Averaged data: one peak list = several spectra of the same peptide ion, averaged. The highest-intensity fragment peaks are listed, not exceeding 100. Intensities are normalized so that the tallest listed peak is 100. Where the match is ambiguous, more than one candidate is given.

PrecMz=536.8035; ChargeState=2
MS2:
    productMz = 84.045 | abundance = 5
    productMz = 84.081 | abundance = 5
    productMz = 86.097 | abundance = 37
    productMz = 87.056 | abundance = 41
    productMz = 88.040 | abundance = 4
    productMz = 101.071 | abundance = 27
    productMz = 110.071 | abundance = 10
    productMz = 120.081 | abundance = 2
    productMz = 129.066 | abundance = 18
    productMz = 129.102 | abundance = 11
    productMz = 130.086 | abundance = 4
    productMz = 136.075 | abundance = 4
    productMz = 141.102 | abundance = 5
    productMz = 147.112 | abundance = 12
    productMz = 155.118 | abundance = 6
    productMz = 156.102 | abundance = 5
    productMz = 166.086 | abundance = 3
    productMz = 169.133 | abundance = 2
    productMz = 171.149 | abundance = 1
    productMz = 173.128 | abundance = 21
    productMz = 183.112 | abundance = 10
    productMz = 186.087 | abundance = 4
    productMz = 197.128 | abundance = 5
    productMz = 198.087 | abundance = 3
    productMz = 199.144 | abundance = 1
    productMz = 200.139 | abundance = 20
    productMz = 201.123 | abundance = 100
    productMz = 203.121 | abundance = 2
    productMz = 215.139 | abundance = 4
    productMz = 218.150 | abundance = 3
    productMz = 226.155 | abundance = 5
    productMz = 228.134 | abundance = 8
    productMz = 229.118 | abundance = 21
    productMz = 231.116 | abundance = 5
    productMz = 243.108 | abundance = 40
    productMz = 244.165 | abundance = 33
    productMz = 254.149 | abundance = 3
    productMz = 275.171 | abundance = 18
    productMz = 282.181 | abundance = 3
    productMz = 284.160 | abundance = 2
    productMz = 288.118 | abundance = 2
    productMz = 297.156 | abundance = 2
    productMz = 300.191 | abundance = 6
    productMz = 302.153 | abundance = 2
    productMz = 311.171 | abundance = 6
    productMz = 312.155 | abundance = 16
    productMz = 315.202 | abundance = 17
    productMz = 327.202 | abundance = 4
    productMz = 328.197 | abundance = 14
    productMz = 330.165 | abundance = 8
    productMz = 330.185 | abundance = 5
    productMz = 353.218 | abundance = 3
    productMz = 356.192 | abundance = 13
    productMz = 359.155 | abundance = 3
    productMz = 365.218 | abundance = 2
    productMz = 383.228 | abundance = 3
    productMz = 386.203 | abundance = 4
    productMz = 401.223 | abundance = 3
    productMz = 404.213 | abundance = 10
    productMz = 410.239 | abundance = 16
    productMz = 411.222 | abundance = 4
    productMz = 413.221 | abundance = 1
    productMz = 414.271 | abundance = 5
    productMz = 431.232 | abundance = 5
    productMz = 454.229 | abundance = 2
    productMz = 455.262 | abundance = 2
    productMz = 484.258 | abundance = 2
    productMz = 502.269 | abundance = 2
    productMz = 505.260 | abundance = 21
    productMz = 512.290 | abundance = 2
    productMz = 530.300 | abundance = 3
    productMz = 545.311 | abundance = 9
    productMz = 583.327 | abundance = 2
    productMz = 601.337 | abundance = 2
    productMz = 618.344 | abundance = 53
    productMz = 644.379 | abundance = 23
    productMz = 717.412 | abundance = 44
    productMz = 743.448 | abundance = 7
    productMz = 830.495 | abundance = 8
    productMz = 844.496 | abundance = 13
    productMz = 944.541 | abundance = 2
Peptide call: GANLVLTEGAK
ID confidence: 99%
Alternatives: none
PTMs: none; Calculated mass: 1071.5924 Da; Bond coverage: 9 of 10; Protein's organism: Escherichia coli; Residues whose order the peaks leave open: G1-A2
Peak identities: 201.123: y2-NH3; 618.344: y6; 717.412: y7; 87.056: imm N; 243.108: b3; 86.097: imm L/I; 101.071: a2; 505.260: y5; 200.139: y2-H2O; 129.066: b2; 275.171: y3; 328.197: a4; 356.192: b4; 147.112: y1; 129.102: y1-H2O; 404.213: y4; 228.134: int NL; 830.495: y8; 197.128: int LT-H2O; 84.045: imm E-H2O; 84.081: imm K-NH3; 130.086: y1-NH3; 186.087: int AN; 215.139: int LT; 327.202: int NLV; 386.203: y4-H2O; 218.150: y2; 359.155: int TEGA; 944.541: y9; 288.118: int TEG; 455.262: b5

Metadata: In terms of species, the sample is from Escherichia coli. Which fragmentation method? HCD.